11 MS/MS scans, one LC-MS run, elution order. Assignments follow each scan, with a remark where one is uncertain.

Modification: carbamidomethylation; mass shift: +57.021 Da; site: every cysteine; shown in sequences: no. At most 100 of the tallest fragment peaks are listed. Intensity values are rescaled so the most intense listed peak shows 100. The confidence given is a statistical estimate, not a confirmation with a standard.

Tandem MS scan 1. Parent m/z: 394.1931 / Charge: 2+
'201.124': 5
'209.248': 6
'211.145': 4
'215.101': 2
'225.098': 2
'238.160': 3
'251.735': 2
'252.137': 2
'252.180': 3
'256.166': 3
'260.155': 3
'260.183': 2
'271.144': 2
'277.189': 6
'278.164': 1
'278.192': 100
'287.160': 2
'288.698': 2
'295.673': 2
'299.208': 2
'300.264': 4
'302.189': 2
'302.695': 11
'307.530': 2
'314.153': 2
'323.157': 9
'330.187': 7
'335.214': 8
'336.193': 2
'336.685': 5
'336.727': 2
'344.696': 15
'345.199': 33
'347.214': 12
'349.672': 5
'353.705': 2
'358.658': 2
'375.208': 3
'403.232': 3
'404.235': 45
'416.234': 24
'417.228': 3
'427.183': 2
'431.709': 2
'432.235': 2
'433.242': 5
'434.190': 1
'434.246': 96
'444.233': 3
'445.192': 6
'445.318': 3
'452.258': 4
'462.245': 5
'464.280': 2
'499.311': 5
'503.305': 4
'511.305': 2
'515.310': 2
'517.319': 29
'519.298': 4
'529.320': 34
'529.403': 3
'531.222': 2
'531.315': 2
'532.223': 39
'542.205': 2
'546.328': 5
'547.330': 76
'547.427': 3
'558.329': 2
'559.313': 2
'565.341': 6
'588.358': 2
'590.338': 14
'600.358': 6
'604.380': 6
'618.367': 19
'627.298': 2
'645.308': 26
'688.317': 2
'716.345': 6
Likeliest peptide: AALSS[Phospho]PR[Label:13C(6)] 0.99
Molecular formula: C23[13C]6H53N10O13P | Mass error: -2.0 ppm | Source protein: Integrator complex subunit 3 (INTS3, Q68E01) | Residues: 991-997 | Organism: Homo sapiens
Assignments:
y(2) 278.192
y(3) 445.192
y(4) 532.223
y(5) 645.308
y(5)^2+ 323.157
y(6) 716.345
b(3) 256.166
y(2)-H2O 260.183
y(3)-H3PO4 347.214
y(3)-H2O 427.183
y(4)-H3PO4 434.246
y(5)-H3PO4 547.330
y(5)-H2O 627.298
y(5)-H2O^2+ 314.153
y(6)-H3PO4 618.367
y(6)-H2O^2+ 349.672
internal LS 201.124

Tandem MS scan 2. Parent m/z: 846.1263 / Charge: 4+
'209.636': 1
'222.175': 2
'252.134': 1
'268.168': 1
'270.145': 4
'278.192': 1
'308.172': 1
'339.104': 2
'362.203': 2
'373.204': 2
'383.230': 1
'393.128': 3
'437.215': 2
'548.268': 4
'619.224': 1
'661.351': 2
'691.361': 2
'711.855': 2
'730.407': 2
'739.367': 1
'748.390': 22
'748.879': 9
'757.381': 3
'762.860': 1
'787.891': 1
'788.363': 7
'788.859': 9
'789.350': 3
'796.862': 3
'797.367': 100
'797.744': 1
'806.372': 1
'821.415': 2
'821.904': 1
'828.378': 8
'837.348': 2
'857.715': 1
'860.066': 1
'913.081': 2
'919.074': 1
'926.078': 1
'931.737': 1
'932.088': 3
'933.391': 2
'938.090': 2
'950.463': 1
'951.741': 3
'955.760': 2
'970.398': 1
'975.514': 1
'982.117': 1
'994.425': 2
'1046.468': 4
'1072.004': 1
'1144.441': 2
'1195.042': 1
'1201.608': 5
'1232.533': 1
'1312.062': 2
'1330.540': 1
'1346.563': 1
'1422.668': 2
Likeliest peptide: VS[Phospho]TLAGPSSDDENEEESK[Label:2H(4)]PEK[Label:2H(4)]EDEPQEDAK[Label:2H(4)] 0.30 / VSTLAGPS[Phospho]SDDENEEESK[Label:2H(4)]PEK[Label:2H(4)]EDEPQEDAK[Label:2H(4)] 0.20 / VSTLAGPSS[Phospho]DDENEEESK[Label:2H(4)]PEK[Label:2H(4)]EDEPQEDAK[Label:2H(4)] 0.20 / VST[Phospho]LAGPSSDDENEEESK[Label:2H(4)]PEK[Label:2H(4)]EDEPQEDAK[Label:2H(4)] 0.15
The peaks do not settle the modification site.
Source protein: E3 ubiquitin-protein ligase HECTD1 (HECTD1, Q9ULT8) | Residues: 624-653 | Organism: Homo sapiens
Assignments, assuming the first:
y(2) 222.175
y(6) 691.361
y(12) 1422.668
y(12)^2+ 711.855
y(14)^2+ 821.415
y(16)^2+ 950.463
y(18)^2+ 1072.004
y(9)-H2O 1046.468
b(3)-H3PO4 270.145
b(4)-H3PO4 383.230

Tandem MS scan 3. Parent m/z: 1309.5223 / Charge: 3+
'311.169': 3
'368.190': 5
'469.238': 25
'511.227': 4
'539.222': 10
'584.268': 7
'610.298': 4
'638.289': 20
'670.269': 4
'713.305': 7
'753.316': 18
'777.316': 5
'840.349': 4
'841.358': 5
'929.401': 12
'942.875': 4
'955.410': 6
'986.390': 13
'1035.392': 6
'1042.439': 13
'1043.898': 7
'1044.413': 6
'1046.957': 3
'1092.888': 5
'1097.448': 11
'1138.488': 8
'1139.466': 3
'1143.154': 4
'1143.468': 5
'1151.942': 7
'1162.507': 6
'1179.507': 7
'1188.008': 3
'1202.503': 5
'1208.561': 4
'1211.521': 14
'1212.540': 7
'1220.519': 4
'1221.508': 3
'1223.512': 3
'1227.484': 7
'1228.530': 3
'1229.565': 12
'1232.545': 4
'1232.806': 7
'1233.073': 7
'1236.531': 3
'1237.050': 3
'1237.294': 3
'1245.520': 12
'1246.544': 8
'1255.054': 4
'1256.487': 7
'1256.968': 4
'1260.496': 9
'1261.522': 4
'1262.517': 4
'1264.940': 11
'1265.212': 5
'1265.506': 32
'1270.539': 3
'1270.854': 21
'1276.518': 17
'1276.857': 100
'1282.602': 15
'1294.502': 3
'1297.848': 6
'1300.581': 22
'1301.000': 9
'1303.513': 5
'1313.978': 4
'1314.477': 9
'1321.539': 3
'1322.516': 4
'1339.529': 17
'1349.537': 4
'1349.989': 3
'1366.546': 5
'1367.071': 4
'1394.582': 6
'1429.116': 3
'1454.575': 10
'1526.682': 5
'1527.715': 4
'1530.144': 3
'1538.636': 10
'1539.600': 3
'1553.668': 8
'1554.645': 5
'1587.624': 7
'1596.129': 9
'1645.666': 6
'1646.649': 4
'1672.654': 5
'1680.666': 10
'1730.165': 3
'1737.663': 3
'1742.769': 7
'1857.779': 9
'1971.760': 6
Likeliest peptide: GSQEHVDSQEK[Label:2H(4)]APETDDSFS[Phospho]DVDCHSNQEDTGCK[Label:2H(4)] 0.90 / GSQEHVDSQEK[Label:2H(4)]APETDDS[Phospho]FSDVDCHSNQEDTGCK[Label:2H(4)] 0.10
The peaks do not settle the modification site.
Molecular formula: C151H221[2H]8N46O71PS2 | Mass error: +1.2 ppm | Source protein: Protein PMS2CL (PMS2CL, Q68D20) | Residues: 142-175 | Organism: Homo sapiens
Assignments, assuming the first:
y(2) 311.169
y(3) 368.190
y(4) 469.238
y(5) 584.268
y(6) 713.305
y(7) 841.358
y(8) 955.410
y(9) 1042.439
y(10) 1179.507
y(11) 1339.529
y(11)^2+ 670.269
y(12) 1454.575
y(13)^2+ 777.316
y(17)^2+ 1035.392
y(18)^2+ 1092.888
y(22)^2+ 1313.978
y(27)^2+ 1587.624
b(5) 539.222
b(6) 638.289
b(7) 753.316
b(8) 840.349
b(10) 1097.448
b(11) 1229.565
b(14) 1526.682
b(16) 1742.769
b(17) 1857.779
b(17)^2+ 929.401
b(23)^2+ 1294.502
y(11)-H2O 1321.539
y(11)-NH3 1322.516
y(15)-H3PO4 1737.663
y(16)-H3PO4^2+ 942.875
y(17)-H3PO4 1971.760
y(17)-H3PO4^2+ 986.390
y(18)-H3PO4^2+ 1043.898
y(20)-H3PO4^2+ 1151.942
y(24)-H3PO4^2+ 1366.546
y(27)-H3PO4^2+ 1538.636
y(28)-H3PO4^2+ 1596.129
y(29)-H3PO4^2+ 1645.666
b(11)-NH3 1212.540
b(12)-H2O 1282.602
b(21)-H3PO4^2+ 1138.488
b(22)-H3PO4^2+ 1188.008
b(23)-H3PO4^2+ 1245.520
b(30)-H3PO4^2+ 1680.666
a(5) 511.227
a(6) 610.298
prec-H3PO4^3+ 1276.857
prec-H2O^3+ 1303.513
y(22)^2+ 13C 1314.477

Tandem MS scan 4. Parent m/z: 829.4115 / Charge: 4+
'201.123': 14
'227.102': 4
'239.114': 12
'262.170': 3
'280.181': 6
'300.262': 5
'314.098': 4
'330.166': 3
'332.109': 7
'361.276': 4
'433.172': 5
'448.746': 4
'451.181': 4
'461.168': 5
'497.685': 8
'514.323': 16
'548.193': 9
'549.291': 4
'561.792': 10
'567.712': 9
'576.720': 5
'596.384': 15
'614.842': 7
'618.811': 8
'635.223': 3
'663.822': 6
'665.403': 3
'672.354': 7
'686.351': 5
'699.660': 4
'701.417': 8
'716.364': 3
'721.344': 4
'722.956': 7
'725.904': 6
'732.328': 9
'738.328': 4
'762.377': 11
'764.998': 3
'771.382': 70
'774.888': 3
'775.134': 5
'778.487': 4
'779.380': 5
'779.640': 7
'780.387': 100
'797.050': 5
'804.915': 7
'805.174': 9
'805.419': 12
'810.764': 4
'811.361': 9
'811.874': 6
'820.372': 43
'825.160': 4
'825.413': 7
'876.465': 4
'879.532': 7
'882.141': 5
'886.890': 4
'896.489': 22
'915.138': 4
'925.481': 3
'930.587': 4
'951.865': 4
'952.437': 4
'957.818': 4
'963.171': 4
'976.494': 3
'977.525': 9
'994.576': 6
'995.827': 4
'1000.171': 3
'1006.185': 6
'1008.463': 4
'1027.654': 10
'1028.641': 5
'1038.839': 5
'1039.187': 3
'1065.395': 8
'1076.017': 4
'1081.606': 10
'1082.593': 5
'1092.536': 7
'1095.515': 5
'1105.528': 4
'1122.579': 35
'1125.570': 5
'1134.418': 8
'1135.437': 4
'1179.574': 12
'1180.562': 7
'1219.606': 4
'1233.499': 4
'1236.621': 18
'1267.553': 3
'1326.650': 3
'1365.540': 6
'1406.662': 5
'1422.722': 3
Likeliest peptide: SLENETLNK[Label:2H(4)]EEDCHS[Phospho]PTSK[Label:2H(4)]PPK[Label:2H(4)]PDQPLK[Label:2H(4)] 0.60 / something unlisted 0.40
Assignments:
y(3) 361.276
y(6) 701.417
y(8) 930.587
y(9) 1027.654
y(9)^2+ 514.323
y(13)^2+ 722.956
y(20)^3+ 805.419
y(24)^3+ 957.818
y(25)^3+ 995.827
y(26)^3+ 1038.839
b(2) 201.123
b(3) 330.166
b(12) 1406.662
b(15)-H3PO4^2+ 886.890
b(19)-H3PO4^2+ 1095.515
prec-H3PO4^4+ 804.915
prec-NH3^4+ 825.160
prec-NH3^4+ 13C 825.413

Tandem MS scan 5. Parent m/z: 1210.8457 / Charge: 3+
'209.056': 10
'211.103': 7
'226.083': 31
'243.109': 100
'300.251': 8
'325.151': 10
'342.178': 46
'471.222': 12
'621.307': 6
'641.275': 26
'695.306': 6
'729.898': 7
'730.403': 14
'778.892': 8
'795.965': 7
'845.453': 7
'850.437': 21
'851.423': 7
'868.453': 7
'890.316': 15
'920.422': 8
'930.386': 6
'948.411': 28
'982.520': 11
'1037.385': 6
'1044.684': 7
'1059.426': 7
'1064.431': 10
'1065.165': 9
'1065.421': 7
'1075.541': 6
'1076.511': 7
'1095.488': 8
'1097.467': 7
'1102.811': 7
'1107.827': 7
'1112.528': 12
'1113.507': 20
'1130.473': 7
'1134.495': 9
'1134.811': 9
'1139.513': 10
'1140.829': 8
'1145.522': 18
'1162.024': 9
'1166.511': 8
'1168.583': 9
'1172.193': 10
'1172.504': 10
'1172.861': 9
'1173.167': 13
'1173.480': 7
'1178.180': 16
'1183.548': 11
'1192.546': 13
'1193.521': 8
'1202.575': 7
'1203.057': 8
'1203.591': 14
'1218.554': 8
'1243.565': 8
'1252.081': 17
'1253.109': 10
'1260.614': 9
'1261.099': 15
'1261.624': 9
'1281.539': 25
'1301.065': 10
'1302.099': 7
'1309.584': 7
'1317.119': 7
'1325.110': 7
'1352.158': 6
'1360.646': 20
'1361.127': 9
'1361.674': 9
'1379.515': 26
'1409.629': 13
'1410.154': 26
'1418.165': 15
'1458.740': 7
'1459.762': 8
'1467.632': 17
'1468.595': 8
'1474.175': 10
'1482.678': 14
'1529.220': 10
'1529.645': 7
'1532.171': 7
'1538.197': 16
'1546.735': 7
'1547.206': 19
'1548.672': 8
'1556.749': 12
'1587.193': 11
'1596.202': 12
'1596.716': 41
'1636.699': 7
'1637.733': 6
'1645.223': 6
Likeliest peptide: NQVEEDAEDS[Phospho]GEADDEEK[Label:2H(4)]PEIHK[Label:2H(4)]PGQNSFS[Phospho]K[Label:2H(4)] 0.50 / NQVEEDAEDS[Phospho]GEADDEEK[Label:2H(4)]PEIHK[Label:2H(4)]PGQNS[Phospho]FSK[Label:2H(4)] 0.40
The peaks do not settle the modification site.
Source protein: WD repeat and HMG-box DNA-binding protein 1 (WDHD1, O75717) | Residues: 859-889 | Organism: Homo sapiens
Assignments, assuming the first:
y(8) 948.411
y(13) 1556.749
y(13)^2+ 778.892
y(22)^2+ 1301.065
b(2) 243.109
b(3) 342.178
b(4) 471.222
y(8)-H3PO4 850.437
y(13)-H3PO4^2+ 729.898
y(14)-H3PO4^2+ 795.965
y(17)-H3PO4^2+ 982.520
y(19)-H3PO4^2+ 1075.541
y(21)-H3PO4^2+ 1168.583
y(22)-H3PO4^2+ 1252.081
y(23)-H3PO4^2+ 1309.584
y(25)-H3PO4^2+ 1409.629
y(28)-H3PO4^2+ 1596.202
b(2)-NH3 226.083
b(3)-NH3 325.151
prec-H3PO4^3+ 1178.180
y(28)-H3PO4^2+ 13C 1596.716

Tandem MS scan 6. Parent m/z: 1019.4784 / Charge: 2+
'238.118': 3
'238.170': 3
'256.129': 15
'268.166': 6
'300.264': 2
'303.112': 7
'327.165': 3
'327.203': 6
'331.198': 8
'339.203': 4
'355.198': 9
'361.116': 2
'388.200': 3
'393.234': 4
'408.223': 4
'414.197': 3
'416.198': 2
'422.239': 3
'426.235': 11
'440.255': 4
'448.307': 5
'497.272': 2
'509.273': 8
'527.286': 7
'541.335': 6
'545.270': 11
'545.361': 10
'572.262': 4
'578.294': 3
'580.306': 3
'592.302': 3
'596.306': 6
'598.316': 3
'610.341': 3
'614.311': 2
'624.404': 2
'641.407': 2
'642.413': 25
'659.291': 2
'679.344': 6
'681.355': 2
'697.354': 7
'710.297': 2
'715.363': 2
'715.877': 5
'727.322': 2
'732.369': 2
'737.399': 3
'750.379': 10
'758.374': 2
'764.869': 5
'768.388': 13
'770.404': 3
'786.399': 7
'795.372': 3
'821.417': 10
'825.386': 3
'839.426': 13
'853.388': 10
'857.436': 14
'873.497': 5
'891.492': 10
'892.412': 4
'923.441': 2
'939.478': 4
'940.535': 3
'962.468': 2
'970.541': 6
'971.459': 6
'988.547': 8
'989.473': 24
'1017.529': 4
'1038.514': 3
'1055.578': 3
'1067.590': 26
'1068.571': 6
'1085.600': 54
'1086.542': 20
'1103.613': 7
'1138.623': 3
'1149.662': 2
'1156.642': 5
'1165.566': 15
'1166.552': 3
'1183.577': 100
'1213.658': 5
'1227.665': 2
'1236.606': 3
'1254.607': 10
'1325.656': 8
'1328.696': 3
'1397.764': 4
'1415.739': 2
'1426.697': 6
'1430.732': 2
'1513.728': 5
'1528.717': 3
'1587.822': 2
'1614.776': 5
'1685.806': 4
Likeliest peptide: MGNLQNS[Phospho]PVNM[Oxidation]NPPPLSK[Label:2H(4)] 0.90
Molecular formula: C82H133[2H]4N24O30PS2 | Mass error: +2.9 ppm | Source protein: Nuclear receptor coactivator 2 (NCOA2, Q15596) | Residues: 559-576 | Organism: Homo sapiens
Assignments:
y(2) 238.170
y(4) 448.307
y(5) 545.361
y(6) 642.413
y(9) 1017.529
y(9)^2+ 509.273
y(11) 1213.658
b(3) 303.112
b(4) 416.198
y(6)-H2O 624.404
y(11)-CH4SO 1149.662
b(7)-H3PO4 727.322
b(9)-H3PO4 923.441
a(4) 388.200

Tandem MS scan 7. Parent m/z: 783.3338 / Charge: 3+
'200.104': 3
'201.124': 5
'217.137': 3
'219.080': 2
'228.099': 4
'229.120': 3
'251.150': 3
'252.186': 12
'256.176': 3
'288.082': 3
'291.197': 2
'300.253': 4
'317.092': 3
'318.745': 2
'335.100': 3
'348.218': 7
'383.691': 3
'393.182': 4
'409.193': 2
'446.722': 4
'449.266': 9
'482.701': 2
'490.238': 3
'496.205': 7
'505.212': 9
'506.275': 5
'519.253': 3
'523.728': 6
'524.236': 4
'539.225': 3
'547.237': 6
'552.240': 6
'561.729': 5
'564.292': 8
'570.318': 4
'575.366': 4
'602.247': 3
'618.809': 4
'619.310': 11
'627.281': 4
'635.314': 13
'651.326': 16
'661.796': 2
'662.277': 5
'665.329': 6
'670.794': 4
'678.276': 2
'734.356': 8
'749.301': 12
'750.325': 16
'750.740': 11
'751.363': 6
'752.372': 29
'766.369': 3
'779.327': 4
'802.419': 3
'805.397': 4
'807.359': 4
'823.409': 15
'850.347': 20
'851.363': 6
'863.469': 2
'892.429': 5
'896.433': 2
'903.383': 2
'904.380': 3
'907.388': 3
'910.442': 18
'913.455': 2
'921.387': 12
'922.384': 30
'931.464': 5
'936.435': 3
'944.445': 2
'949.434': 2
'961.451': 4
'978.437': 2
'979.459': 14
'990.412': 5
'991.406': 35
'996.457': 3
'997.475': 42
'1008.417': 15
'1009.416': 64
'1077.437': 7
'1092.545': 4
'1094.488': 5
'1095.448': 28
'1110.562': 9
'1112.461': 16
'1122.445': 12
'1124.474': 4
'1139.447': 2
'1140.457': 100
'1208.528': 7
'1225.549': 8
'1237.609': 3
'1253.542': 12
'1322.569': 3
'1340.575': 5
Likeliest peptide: R[Label:13C(6)]DDIEDGDSMISSATSDTGS[Phospho]AK[Label:2H(4)] 0.95
Molecular formula: C81[13C]6H141[2H]4N26O45PS | Mass error: +1.2 ppm | Source protein: Protein polybromo-1 (PBRM1, Q86U86) | Residues: 490-511 | Organism: Homo sapiens
Assignments:
y(5) 547.237
y(6) 662.277
y(7) 749.301
y(8) 850.347
y(9) 921.387
y(10) 1008.417
y(11) 1095.448
y(12) 1208.528
b(3) 393.182
b(5) 635.314
b(7) 807.359
b(8) 922.384
b(9) 1009.416
b(9)^2+ 505.212
b(10) 1140.457
b(11) 1253.542
b(11)^2+ 627.281
b(12) 1340.575
b(12)^2+ 670.794
y(3)-H3PO4 291.197
y(4)-H3PO4 348.218
y(5)-H3PO4 449.266
y(6)-H3PO4 564.292
y(7)-H3PO4 651.326
y(8)-H3PO4 752.372
y(9)-H3PO4 823.409
y(9)-H2O 903.383
y(10)-H3PO4 910.442
y(10)-H2O 990.412
y(11)-H3PO4 997.475
y(11)-H2O 1077.437
y(11)-H2O^2+ 539.225
y(12)-H3PO4 1110.562
b(8)-H2O 904.380
b(9)-H2O 991.406
b(9)-H2O^2+ 496.205
b(10)-H2O 1122.445
b(10)-H2O^2+ 561.729
b(12)-H2O 1322.569
a(10) 1112.461
a(11) 1225.549
internal IS 201.124
internal SM 219.080
internal DI 229.120
internal DGD 288.082

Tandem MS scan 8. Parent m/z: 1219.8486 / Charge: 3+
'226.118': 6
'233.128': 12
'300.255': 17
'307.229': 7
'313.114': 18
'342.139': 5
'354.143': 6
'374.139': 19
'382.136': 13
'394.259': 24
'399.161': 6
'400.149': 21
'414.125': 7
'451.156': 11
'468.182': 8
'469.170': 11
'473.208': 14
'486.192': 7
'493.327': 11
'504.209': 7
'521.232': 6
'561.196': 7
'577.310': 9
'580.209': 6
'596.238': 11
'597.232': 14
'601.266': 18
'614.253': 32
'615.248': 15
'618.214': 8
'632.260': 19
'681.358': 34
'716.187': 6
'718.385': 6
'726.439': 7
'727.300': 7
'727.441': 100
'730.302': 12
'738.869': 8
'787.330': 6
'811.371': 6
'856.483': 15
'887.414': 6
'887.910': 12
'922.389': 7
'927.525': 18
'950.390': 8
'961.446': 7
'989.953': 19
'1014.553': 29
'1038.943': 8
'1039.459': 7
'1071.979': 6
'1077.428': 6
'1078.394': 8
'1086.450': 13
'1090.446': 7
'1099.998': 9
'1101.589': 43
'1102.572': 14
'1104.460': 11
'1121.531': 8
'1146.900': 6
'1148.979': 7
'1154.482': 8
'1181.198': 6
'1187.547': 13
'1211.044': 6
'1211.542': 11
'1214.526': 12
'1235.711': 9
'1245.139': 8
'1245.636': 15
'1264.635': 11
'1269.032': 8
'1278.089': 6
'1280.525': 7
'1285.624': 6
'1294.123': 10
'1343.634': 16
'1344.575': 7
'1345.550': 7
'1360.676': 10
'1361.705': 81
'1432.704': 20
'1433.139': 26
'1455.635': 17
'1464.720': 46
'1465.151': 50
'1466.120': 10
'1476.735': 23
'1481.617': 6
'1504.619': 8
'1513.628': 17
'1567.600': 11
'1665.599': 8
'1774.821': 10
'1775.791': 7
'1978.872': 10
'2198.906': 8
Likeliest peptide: QGSGSSQPM[Oxidation]EVQEGYGFGS[Phospho]GDDPYSSAEPHVSGVK[Label:2H(4)] 0.99
Molecular formula: C150H218[2H]4N41O62PS | Mass error: +1.4 ppm | Source protein: Transcription intermediary factor 1-beta (TRIM28, Q13263) | Residues: 435-469 | Organism: Homo sapiens
Assignments:
y(3) 307.229
y(4) 394.259
y(5) 493.327
y(7) 727.441
y(8) 856.483
y(9) 927.525
y(10) 1014.553
y(11) 1101.589
y(12) 1264.635
y(13) 1361.705
y(13)^2+ 681.358
y(14) 1476.735
y(14)^2+ 738.869
y(20)^2+ 1038.943
y(22)^2+ 1148.979
y(28)^2+ 1513.628
b(6) 504.209
b(7) 632.260
b(11) 1104.460
y(18)-H3PO4 1774.821
y(18)-H3PO4^2+ 887.910
y(19)-H3PO4^2+ 961.446
y(20)-H3PO4 1978.872
y(20)-H3PO4^2+ 989.953
y(22)-H3PO4^2+ 1099.998
y(24)-NH3^2+ 1269.032
y(25)-H3PO4^2+ 1278.089
y(28)-H2O^2+ 1504.619
b(4)-NH3 313.114
b(5)-H2O 399.161
b(5)-NH3 400.149
b(6)-H2O 486.192
b(7)-H2O 614.253
b(7)-NH3 615.248
b(11)-H2O 1086.450
b(12)-H2O 1214.526
internal QP 226.118
internal PM[Oxidation]E 374.139
internal PM[Oxidation]EV 473.208
internal PHVSGV 577.310
internal PM[Oxidation]EVQ 601.266

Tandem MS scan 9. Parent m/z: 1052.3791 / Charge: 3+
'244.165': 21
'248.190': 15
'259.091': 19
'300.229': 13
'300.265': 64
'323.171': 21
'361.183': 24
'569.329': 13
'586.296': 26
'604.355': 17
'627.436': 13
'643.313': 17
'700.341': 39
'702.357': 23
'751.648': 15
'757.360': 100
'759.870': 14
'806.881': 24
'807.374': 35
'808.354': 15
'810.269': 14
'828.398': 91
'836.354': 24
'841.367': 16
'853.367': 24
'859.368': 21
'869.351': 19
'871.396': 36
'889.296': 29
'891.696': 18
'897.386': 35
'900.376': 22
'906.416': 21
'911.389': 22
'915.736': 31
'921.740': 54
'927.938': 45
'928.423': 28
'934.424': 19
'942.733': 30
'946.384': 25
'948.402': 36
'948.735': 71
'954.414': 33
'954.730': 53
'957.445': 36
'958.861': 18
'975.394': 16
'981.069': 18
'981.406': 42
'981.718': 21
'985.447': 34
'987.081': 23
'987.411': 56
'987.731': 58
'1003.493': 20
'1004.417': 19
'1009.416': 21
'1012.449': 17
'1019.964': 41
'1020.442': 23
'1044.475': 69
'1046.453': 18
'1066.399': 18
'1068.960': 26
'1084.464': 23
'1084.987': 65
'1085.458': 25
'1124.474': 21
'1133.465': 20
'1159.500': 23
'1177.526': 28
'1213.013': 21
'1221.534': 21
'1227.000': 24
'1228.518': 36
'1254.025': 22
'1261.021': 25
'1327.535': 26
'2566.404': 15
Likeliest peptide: LGS[Phospho]TS[Phospho]GEES[Phospho]DLEREVS[Phospho]DSEAGGGPQGER 0.45 / LGS[Phospho]T[Phospho]SGEES[Phospho]DLEREVS[Phospho]DSEAGGGPQGER 0.25 / LGST[Phospho]S[Phospho]GEES[Phospho]DLEREVS[Phospho]DSEAGGGPQGER 0.25
The peaks do not settle the modification site.
Source protein: HIRA-interacting protein 3 (HIRIP3, Q9BW71) | Residues: 355-382 | Organism: Homo sapiens
Assignments, assuming the first:
y(3) 361.183
y(5) 586.296
y(6) 643.313
y(7) 700.341
y(8) 757.360
y(9) 828.398
y(10) 957.445
y(11) 1044.475
y(12) 1159.500
y(13)-H3PO4 1228.518
y(17)-H3PO4^2+ 871.396
y(18)-H3PO4^2+ 927.938
y(19)-H3PO4^2+ 985.447
y(21)-H3PO4^2+ 1133.465

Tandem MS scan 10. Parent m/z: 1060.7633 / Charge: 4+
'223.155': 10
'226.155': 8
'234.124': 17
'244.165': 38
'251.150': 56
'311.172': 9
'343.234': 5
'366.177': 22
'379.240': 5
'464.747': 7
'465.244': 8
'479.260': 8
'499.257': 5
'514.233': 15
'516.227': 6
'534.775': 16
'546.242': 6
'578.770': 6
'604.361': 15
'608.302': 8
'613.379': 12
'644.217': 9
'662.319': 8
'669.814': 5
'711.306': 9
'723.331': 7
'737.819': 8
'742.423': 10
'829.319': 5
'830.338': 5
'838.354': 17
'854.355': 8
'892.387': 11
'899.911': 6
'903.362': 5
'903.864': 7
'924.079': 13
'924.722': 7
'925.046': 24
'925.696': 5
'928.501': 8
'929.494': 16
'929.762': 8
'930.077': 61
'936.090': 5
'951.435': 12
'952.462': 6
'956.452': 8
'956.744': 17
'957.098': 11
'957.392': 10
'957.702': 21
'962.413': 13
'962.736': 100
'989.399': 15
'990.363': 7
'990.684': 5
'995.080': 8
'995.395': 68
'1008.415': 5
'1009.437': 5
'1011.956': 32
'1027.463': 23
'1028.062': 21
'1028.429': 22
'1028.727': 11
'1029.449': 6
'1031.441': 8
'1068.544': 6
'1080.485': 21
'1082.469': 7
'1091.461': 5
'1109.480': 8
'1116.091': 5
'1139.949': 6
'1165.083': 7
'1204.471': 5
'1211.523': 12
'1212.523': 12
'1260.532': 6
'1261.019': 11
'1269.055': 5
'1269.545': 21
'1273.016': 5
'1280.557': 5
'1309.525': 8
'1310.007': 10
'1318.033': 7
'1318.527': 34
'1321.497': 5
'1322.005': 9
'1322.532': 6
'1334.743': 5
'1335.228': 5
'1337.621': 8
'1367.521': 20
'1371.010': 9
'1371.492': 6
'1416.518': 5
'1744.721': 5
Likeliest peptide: unidentified

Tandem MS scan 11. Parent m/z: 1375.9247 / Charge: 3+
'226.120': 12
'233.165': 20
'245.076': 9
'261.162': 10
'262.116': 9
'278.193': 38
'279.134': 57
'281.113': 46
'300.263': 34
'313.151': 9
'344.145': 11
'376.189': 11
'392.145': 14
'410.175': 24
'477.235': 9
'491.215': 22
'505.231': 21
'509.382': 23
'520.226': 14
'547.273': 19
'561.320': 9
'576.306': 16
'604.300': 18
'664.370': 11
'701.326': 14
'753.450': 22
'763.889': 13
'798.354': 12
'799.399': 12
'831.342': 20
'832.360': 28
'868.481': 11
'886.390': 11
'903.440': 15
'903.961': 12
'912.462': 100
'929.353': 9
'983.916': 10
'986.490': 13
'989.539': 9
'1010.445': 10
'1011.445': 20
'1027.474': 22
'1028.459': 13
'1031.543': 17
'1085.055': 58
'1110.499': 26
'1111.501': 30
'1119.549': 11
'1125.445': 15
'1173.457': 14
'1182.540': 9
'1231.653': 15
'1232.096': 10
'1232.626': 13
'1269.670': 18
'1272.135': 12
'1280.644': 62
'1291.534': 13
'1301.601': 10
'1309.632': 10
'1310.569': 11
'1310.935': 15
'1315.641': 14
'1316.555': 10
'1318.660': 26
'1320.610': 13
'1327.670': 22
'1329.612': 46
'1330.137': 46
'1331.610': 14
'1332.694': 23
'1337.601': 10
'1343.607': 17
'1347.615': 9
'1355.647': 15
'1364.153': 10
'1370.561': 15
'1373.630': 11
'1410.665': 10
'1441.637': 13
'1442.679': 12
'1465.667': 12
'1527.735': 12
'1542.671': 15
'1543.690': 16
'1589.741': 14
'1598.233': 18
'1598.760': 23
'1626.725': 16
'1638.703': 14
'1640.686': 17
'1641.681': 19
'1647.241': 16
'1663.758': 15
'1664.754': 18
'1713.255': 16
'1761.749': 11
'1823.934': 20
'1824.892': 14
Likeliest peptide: IFDEVMGCFSDS[Phospho]PPQS[Phospho]PTFPEAGHTSLYDEDK[Label:2H(4)]VPR[Label:13C(6)] 0.90 / IFDEVMGCFS[Phospho]DSPPQS[Phospho]PTFPEAGHTSLYDEDK[Label:2H(4)]VPR[Label:13C(6)] 0.05
The peaks do not settle the modification site.
Molecular formula: C168[13C]6H253[2H]4N43O65P2S2 | Mass error: +0.7 ppm | Source protein: Acetyl-CoA carboxylase 1 (ACACA, Q13085) | Residues: 1248-1282 | Organism: Homo sapiens
Assignments, assuming the first:
y(2) 278.193
y(4) 509.382
y(6) 753.450
y(7) 868.481
y(8) 1031.543
y(10) 1231.653
y(11) 1332.694
y(13)^2+ 763.889
y(14)^2+ 799.399
y(16) 1823.934
y(16)^2+ 912.462
y(19)^2+ 1085.055
y(23)^2+ 1329.612
y(30)^2+ 1761.749
b(2) 261.162
b(3) 376.189
b(4) 505.231
b(5) 604.300
y(16)-H2O^2+ 903.440
y(16)-NH3^2+ 903.961
y(20)-H3PO4^2+ 1119.549
y(22)-H3PO4^2+ 1232.096
y(23)-H3PO4^2+ 1280.644
y(23)-H2O^2+ 1320.610
y(24)-H3PO4^2+ 1364.153
y(29)-H3PO4^2+ 1647.241
b(12)-H3PO4 1370.561
a(2) 233.165
a(4) 477.235
a(5) 576.306
internal DEV 344.145
internal FDE 392.145
internal FDEV 491.215

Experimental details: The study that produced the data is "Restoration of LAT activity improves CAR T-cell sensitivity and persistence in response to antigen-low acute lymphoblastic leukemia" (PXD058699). Source organism: Homo sapiens. Experimental condition: strain: Jurkat (CD22BBz CAR clone) co-incubated with NALM6; material: cells; time: 15 min co-incubation; extract: phosphopeptides (TiO2 and Fe-NTA enrichment); fraction: high pH fraction 5. Enzyme used for proteolysis: trypsin. Instrument used: Q Exactive HF-X. Fragmentation used: HCD.